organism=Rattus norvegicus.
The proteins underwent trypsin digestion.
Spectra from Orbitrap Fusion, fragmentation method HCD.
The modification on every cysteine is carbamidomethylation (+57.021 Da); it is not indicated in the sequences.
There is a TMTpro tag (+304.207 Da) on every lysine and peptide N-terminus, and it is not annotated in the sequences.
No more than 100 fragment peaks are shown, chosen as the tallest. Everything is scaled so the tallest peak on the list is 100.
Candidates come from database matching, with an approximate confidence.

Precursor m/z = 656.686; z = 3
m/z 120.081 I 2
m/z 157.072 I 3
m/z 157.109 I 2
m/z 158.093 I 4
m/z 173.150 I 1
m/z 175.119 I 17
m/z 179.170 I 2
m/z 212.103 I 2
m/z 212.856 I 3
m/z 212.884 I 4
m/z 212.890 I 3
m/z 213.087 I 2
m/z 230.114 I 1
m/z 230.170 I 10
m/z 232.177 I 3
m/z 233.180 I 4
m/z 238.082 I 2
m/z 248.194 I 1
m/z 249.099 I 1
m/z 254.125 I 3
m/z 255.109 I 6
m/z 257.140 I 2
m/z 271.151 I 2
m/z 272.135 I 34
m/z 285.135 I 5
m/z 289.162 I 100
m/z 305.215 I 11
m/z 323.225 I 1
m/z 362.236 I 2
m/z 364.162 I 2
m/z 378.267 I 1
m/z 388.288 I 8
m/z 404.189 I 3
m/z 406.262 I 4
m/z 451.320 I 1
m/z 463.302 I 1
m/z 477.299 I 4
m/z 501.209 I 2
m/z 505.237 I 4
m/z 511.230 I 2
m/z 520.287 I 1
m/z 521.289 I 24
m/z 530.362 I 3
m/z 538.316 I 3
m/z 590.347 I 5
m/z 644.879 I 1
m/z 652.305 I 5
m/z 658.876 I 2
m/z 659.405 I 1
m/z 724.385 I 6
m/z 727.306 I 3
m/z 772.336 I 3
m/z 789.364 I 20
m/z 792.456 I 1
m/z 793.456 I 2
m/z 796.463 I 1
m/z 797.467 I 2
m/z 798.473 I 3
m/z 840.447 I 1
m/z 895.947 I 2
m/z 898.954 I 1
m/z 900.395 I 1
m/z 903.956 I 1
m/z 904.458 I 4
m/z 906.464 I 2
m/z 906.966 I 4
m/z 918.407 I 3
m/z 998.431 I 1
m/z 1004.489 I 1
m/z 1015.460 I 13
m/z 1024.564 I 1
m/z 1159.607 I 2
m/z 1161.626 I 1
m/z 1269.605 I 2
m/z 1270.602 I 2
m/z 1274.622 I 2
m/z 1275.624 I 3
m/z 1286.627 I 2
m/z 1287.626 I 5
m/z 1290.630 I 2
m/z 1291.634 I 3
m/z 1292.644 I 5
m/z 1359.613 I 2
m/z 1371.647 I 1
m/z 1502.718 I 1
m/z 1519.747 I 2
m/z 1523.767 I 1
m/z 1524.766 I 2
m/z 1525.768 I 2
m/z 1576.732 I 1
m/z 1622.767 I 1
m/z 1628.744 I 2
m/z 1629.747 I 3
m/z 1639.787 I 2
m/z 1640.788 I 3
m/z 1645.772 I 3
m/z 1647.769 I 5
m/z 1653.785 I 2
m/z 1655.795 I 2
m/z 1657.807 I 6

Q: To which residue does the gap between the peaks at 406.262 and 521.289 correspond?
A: The observed gap, 115.027, agrees with the residue mass of aspartate (D), 115.027.

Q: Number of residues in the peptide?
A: The peptide has 11 residues.

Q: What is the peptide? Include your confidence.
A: TDKPEHFTDNR
Match confidence: high, 99%

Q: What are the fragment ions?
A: Imm-F = 120.08; y1-H2O = 157.11; y1-NH3 = 158.09; y1 = 175.12; internal HF-CO = 257.14; y2-H2O = 271.15; y2-NH3 = 272.14; internal HF = 285.14; y2 = 289.16; tag ion = 305.22; internal PEH = 364.16; a1 = 378.27; y3 = 404.19; b1 = 406.26; b3++ = 477.30; internal HFTD = 501.21; y4 = 505.24; internal PEHF = 511.23; b2 = 521.29; internal KP = 530.36; b5++ = 590.35; y5 = 652.31; b6++ = 658.88; internal KPE = 659.41; y9++ = 724.39; internal PEHFTD = 727.31; y6-NH3 = 772.34; y6 = 789.36; internal KPEH = 796.46; b9++ = 840.45; y7-H2O = 900.40; y7 = 918.41; y8-NH3 = 998.43; y8 = 1015.46

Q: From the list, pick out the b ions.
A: b1, b2, b3, b5, b6 and b9.

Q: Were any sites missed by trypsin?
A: No missed cleavages.